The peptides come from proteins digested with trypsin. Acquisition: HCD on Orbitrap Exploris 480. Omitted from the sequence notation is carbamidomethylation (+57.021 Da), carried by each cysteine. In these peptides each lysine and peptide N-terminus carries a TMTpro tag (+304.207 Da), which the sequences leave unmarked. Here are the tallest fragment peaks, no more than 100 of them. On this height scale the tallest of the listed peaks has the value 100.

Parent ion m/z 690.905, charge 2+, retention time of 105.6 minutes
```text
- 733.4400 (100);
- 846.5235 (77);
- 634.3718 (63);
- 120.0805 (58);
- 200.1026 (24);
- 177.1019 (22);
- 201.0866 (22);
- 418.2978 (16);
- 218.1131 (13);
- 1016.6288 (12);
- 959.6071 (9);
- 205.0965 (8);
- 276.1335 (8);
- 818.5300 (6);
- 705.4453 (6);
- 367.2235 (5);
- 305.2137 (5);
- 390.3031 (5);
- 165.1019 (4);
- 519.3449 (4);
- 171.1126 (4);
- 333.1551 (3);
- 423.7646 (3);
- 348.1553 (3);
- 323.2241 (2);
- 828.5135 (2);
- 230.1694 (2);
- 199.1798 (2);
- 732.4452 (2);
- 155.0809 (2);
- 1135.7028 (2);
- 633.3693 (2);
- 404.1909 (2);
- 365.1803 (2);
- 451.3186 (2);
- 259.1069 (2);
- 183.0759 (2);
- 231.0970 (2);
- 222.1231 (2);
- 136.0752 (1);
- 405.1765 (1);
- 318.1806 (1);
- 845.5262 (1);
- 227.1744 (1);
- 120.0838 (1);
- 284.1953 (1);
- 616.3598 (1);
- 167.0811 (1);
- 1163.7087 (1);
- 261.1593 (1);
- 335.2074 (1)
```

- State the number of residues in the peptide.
  It has 10 residues.

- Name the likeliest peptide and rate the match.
  ITDVIIGFQA (very strong)

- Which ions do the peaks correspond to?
  733.4400: b4, 846.5235: b5, 634.3718: b3, 120.0805: imm F, 200.1026: y2-H2O, 177.1019: internal-GF-CO, 201.0866: y2-NH3, 418.2978: b1, 218.1131: y2, 1016.6288: b7, 959.6071: b6, 205.0965: internal-GF, 276.1335: internal-FQ, 818.5300: a5, 705.4453: a4, 305.2137: tag ion, 390.3031: a1, 519.3449: b2, 171.1126: internal-IG, 333.1551: internal-GFQ, 348.1553: y3-NH3, 828.5135: b5-H2O, 199.1798: internal-II-CO, 404.1909: y4-H2O, 365.1803: y3, 405.1765: y4-NH3, 318.1806: internal-IGF, 227.1744: internal-II, 284.1953: internal-IIG, 616.3598: b3-H2O

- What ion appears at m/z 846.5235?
  mz=846.5235; ion=b5; description=the first 5 residues (ITDVI), charge 1+

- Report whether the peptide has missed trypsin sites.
  Zero missed sites.